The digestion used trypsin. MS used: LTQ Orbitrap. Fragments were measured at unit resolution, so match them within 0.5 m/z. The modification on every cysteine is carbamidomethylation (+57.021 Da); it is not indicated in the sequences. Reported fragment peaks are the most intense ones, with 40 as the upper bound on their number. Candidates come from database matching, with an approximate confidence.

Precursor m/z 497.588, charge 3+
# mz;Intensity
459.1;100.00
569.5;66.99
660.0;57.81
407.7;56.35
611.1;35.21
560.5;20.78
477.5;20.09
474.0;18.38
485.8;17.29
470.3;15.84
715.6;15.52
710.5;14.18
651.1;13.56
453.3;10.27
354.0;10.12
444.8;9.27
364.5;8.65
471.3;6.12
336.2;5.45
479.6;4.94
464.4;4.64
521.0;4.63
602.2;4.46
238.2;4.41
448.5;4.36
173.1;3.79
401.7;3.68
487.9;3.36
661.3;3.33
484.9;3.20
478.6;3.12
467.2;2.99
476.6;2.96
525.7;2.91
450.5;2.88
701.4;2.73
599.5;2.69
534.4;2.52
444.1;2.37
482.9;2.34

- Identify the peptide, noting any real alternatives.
  ATT(ph)PTPDKEPLLK, 0.95

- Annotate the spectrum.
  470.3	y4
599.5	y5
364.5	y6++
521.0	y9++
569.5	y10++
660.0	y11++
710.5	y12++
474.0	y12+++
173.1	b2
354.0	b3
453.3	y4-NH3
611.1	y11-H3PO4++
651.1	y11-H2O++
407.7	y11-H3PO4+++
661.3	y12-H3PO4++
471.3	y4 13C

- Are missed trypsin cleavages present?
  Cleavage did not occur after K8; the total is 1.

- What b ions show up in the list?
  b2 and b3.

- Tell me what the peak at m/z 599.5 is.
  At m/z 599.5: y5, corresponding to the last 5 residues (EPLLK), charge 1+.

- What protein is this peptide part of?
  Methyl-CpG-binding domain-containing protein 10 (MBD10, Q9XI36), residues 87 to 99 (other genes whose proteins hold it: 2).